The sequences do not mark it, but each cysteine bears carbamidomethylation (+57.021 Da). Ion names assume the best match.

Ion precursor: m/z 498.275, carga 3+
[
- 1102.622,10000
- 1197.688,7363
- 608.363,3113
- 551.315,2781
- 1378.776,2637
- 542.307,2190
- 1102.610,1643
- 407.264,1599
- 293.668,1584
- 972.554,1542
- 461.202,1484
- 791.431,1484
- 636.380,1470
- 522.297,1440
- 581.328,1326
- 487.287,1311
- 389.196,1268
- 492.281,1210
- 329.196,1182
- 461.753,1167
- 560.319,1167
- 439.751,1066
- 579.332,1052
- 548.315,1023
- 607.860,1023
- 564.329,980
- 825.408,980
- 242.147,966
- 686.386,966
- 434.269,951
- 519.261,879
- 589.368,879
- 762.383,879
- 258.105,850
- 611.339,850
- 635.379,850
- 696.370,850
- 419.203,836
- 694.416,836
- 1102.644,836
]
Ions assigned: y3 at 407.264, y7^2+ at 439.751, y8-H2O^2+ at 487.287, y4 at 522.297, y10^2+ at 608.363, y5 at 635.379, y9 at 1102.610, y10-H2O at 1197.688, y11 at 1378.776
Possible peptides:
* GGYLQ(-17.03)IDKLDFIK - 55%
* something else - 45%
Measured neutral mass: 1491.803 Da

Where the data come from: organism=Flavobacterium johnsoniae. Sample conditions: medium: CYE medium. Protein digestion was performed with trypsin. Instrument used: timsTOF Pro.